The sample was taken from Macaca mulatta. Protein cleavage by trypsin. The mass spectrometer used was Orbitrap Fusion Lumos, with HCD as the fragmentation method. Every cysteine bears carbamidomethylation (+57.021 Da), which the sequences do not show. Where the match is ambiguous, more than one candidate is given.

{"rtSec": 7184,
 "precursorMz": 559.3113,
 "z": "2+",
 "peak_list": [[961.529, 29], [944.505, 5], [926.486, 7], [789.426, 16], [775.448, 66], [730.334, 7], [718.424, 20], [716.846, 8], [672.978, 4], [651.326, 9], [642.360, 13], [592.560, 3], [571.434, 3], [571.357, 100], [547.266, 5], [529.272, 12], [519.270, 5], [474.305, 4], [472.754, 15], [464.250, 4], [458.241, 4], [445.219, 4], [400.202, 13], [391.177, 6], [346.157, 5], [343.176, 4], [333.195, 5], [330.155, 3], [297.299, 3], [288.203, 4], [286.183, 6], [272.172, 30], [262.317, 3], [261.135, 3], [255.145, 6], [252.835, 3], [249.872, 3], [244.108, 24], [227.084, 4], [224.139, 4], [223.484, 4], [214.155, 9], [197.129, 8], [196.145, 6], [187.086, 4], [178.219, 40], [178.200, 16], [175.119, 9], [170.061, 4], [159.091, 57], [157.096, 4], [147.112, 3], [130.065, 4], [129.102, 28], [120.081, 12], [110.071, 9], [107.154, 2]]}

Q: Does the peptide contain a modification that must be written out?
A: Modifications to report: none.

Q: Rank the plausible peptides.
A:
1. GVWGFPSVLR (almost certain)

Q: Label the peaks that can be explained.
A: 120.081 -> imm(F), 129.102 -> a2, 157.096 -> b2, 159.091 -> imm(W), 175.119 -> y1, 244.108 -> int(WG), 286.183 -> y5^2, 288.203 -> y2, 343.176 -> b3, 391.177 -> int(WGF), 400.202 -> b4, 472.754 -> y8-17^2, 474.305 -> y4, 519.270 -> a5, 547.266 -> b5, 571.357 -> y5, 718.424 -> y6, 775.448 -> y7, 944.505 -> y8-17, 961.529 -> y8

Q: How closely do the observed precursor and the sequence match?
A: Computed m/z 559.3113, giving 0.0 ppm error.

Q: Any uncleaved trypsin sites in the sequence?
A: No missed cleavages.